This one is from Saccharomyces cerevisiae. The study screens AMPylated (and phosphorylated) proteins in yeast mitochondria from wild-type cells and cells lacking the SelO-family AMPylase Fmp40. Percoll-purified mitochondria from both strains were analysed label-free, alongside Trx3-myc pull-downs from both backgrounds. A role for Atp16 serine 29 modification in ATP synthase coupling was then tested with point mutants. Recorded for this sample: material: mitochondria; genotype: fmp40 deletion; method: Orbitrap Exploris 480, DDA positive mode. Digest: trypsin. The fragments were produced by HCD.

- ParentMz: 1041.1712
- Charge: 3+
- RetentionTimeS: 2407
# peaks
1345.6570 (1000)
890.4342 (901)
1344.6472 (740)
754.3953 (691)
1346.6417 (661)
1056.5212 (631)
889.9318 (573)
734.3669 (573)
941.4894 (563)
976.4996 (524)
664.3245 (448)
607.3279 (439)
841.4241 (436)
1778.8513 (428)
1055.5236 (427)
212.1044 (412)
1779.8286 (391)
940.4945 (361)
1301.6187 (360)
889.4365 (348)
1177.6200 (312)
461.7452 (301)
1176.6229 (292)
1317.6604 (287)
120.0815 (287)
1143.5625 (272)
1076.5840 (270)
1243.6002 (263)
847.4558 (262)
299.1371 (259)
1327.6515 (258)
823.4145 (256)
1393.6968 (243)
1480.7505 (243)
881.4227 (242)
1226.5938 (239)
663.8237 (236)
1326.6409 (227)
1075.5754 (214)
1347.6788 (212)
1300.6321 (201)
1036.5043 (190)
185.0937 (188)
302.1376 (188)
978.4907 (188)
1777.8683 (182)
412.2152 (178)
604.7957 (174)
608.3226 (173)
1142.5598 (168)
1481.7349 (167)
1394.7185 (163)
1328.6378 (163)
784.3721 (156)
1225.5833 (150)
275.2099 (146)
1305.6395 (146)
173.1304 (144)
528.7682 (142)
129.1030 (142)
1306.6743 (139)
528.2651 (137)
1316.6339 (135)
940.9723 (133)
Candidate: RYSSLFSVDSTTPNSSSETVELSEENKK
ID confidence: confident
Alternatives: none
Modifications: none; Elemental formula: C131H209N35O53; Theoretical neutral mass: 3120.4735 Da; Precursor mass error: +5.9 ppm; Matched intensity: 66%; Cleavages seen: 15 of 27; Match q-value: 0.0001; Protein: Large ribosomal subunit protein bL31m (MRPL36, P36531); Residues: 104-131; Species: Saccharomyces cerevisiae; Order not shown by the fragments: R1-L5, P13-S17, S23-N26
Marked peaks:
mz,ion
120.0815,Imm-F
129.1030,y1-H2O
212.1044,int PN
275.2099,y2
299.1371,int PNS
302.1376,int SVD
412.2152,b7-H2O++
461.7452,b8-H2O++
528.2651,b9++
528.7682,b9++ isotope
607.3279,b5
663.8237,b12-H2O++
664.3245,b12-NH3++
734.3669,y6
754.3953,b6
823.4145,b7-H2O
841.4241,b7
847.4558,y7
889.4365,y16++
889.9318,y16++ isotope
890.4342,y16++ 2nd isotope
940.4945,b8
976.4996,y8
1055.5236,b9
1075.5754,y9
1076.5840,y9 isotope
1142.5598,b10
1176.6229,y10
1177.6200,y10 isotope
1225.5833,b11-H2O
1226.5938,b11-NH3
1243.6002,b11
1305.6395,y11
1326.6409,b12-H2O
1327.6515,b12-NH3
1344.6472,b12
1345.6570,b12 isotope
1777.8683,y16